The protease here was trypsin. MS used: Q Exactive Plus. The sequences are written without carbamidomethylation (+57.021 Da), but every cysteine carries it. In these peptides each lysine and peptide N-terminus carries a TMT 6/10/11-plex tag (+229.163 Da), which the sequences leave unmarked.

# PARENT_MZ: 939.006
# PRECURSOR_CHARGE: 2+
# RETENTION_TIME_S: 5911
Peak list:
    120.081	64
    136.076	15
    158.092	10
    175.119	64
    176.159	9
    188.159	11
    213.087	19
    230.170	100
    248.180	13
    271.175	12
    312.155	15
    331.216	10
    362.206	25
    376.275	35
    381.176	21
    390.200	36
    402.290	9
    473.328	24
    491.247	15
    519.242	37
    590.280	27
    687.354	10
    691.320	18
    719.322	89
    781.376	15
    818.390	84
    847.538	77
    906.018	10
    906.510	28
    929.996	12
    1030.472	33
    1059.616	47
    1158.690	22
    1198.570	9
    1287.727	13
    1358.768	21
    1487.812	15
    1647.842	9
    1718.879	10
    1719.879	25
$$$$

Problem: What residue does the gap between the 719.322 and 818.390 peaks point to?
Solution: The interval measures 99.068 and matches valine (V), residue mass 99.068.

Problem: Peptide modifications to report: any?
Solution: No, none to report.

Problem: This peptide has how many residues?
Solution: The peptide is 14 residues long.

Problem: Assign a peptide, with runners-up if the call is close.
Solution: CEAEVPDVSFLLLR (99%)

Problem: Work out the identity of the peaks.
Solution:
120.081  imm(F)
158.092  y1-NH3
175.119  y1
213.087  internal PD
230.170  intact tag
271.175  y2-NH3
312.155  internal VPD
362.206  a1
390.200  b1
491.247  a2
519.242  b2
590.280  b3
719.322  b4
818.390  b5
847.538  y7
929.996  prec-H2O²⁺
1030.472  b7
1059.616  y9
1158.690  y10
1198.570  b9-H2O
1287.727  y11
1358.768  y12
1487.812  y13

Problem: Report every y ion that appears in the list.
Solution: y1, y7, y9, y10, y11, y12 and y13.

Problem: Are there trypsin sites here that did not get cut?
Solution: Missed sites: 0.

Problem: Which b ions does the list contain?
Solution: b1, b2, b3, b4, b5 and b7.

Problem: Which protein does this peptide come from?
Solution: Alpha-1B-glycoprotein (A1BG, Q2KJF1), residues 431 to 444.